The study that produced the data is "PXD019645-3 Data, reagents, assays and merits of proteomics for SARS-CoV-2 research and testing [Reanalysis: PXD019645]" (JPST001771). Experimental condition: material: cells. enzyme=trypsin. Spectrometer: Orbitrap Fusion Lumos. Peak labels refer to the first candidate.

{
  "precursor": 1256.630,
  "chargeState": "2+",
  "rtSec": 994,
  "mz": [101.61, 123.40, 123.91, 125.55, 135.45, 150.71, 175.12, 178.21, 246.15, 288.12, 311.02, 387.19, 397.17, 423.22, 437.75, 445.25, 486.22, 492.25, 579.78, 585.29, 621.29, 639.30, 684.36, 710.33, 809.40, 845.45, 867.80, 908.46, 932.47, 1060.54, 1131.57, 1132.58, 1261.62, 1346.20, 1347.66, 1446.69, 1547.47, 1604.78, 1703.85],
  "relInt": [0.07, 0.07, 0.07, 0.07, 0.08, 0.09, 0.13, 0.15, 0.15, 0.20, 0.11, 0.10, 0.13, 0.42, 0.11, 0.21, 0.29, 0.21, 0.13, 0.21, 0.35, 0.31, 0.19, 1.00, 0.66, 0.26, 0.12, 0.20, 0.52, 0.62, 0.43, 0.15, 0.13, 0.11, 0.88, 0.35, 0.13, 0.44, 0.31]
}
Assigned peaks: 175.12: y1+ | 246.15: y2+ | 288.12: internal SEA | 387.19: internal SEAV | 423.22: b4+ | 445.25: y4+ | 486.22: internal PTSEA | 492.25: b5-H2O+ | 585.29: internal PTSEAV | 621.29: b6-H2O+ | 639.30: b6+ | 710.33: b7+ | 809.40: b8+ | 845.45: y8+ | 908.46: b9+ | 932.47: y9+ | 1060.54: y11+ | 1131.57: y12+ | 1347.66: y14+ | 1446.69: y15+ | 1604.78: y17+ | 1703.85: y18+
Best hit: (pyro)-QLPTSEAVVSAVSEAGASGITEAQAR
Chance of being right: 0.99
Theoretical neutral mass: 2511.2453 Da
Matched intensity: 81%
Cleavages seen: 14 of 25
Neutral mass: 2511.245 Da
Stretches of unproven order: Q1-T4, S5-E6, S10-A11, S13-E14, G16-A17, G19-E22, A23-Q24